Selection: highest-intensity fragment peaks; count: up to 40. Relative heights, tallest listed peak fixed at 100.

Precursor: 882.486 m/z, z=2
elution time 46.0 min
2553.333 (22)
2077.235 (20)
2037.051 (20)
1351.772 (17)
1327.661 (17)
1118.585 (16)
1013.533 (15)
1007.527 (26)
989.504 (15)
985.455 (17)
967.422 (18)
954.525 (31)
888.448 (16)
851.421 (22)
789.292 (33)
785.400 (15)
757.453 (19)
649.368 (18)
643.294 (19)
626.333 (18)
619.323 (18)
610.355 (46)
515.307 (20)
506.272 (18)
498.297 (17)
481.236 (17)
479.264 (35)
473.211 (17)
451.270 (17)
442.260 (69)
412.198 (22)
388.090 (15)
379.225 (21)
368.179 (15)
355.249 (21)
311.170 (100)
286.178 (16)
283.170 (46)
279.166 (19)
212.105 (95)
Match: TLQTVTIYSFPAPNVI (confidence 0.90)
Mods: none
Formula: C83H130N18O24
Calculated mass: 1762.9505 Da
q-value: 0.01
Order taken from the database: T1-I7, Y8-S9, P11-A12, P13-I16
Fragment matches:
y4	442.260
y6	610.355
b7	757.453
b9	1007.527
b6-H2O	626.333
b9-H2O	989.504

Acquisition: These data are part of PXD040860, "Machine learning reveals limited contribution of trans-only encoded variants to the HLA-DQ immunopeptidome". Sample species: Homo sapiens. Sample details: run type: fraction series; strain: IHW09052; material: HLA-homozygous B lymphoblastoid cells; medium: RPMI with 15% fetal bovine serum and sodium pyruvate; extract: HLA-DQ-bound peptides (SPVL3 antibody affinity eluate); fraction: RP-HPLC fraction 26. The peptides were measured without protease digestion. These spectra were measured on TripleTOF 5600.